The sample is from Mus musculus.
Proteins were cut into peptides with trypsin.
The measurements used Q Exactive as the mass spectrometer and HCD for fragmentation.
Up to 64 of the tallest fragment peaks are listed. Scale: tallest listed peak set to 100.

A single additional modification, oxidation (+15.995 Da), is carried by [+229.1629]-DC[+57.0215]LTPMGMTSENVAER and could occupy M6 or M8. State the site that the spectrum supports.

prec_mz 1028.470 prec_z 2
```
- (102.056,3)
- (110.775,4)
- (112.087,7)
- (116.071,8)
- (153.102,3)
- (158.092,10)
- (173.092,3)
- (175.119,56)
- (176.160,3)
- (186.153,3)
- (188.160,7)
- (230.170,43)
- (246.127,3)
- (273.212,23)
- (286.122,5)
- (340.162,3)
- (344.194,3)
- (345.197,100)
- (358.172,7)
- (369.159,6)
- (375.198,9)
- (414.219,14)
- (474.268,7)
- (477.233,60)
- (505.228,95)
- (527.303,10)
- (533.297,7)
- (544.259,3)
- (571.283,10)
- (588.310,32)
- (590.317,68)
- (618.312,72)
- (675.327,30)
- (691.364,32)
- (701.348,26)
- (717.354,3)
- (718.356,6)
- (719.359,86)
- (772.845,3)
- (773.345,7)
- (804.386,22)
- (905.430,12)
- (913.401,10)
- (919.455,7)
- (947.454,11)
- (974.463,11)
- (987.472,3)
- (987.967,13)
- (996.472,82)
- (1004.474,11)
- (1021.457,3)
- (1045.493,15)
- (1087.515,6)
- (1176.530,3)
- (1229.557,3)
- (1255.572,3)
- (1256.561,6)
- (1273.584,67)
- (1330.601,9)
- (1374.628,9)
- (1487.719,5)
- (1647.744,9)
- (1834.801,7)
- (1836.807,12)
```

b(6) at 947.454 and b(7) at 1004.474: consistent with M8, not with M6. M8 is the modified position, so the peptide reads [+229.1629]-DC[+57.0215]LTPMGM[+15.9949]TSENVAER.

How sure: 98%
Fragment ions:
y(1) +R	175.119
y(3) +AE	375.198
y(4) +V	474.268
y(5) +N	588.310
y(6) +E	717.354
y(7) +S	804.386
y(8) +T	905.430
b(1) +[+229.1629]-D	345.197
b(2) +C[+57.0215]	505.228
b(3) +L	618.312
b(4) +T	719.359
b(6) +PM	947.454
b(7) +G	1004.474
y(1)-NH3	158.092
y(3)-NH3	358.172
y(5)-NH3	571.283
y(10)-CH4SO	1045.493
y(11)-CH4SO	1176.530
y(12)-CH4SO	1273.584
y(13)-CH4SO	1374.628
y(14)-CH4SO	1487.719
y(15)-CH4SO	1647.744
b(4)-H2O	701.348
b(8)-CH4SO	1087.515
a(2)	477.233
a(3)	590.317
a(4)	691.364
a(6)	919.455
p-CH4SO++	996.472
internal PMG	286.122
Imm-E	102.056
Imm-R-NH3	112.087
whole tag	230.170